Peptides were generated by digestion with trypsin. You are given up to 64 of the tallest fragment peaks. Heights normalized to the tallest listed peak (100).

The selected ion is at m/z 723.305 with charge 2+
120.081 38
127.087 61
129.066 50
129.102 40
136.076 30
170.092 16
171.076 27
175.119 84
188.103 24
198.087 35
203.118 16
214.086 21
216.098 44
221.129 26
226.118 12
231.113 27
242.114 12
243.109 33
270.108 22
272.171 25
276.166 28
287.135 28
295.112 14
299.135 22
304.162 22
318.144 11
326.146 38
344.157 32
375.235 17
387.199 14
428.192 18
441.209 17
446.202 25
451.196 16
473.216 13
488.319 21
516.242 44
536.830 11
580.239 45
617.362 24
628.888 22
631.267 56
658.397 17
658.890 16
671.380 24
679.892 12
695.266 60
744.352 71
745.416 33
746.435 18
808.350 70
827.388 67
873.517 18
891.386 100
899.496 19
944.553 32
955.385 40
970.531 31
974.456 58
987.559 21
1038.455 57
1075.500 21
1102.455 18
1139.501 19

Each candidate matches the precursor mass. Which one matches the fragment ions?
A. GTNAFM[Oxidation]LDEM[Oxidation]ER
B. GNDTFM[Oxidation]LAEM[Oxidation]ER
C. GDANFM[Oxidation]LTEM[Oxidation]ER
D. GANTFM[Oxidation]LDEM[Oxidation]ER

D = GANTFM[Oxidation]LDEM[Oxidation]ER.

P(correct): 0.99
Peak identities: 891.386 [y7-CH4SO], 175.119 [y1], 744.352 [y6-CH4SO], 808.350 [y6], 695.266 [y5], 1038.455 [y8-CH4SO], 631.267 [y5-CH4SO], 129.066 [b2], 580.239 [y4], 516.242 [y4-CH4SO], 955.385 [y7], 120.081 [F immonium], 326.146 [b4-H2O], 243.109 [b3], 344.157 [b4], 287.135 [y2-NH3], 304.162 [y2], 1139.501 [y9-CH4SO], 1102.455 [y8], 451.196 [y3], 387.199 [y3-CH4SO], 473.216 [b5-H2O]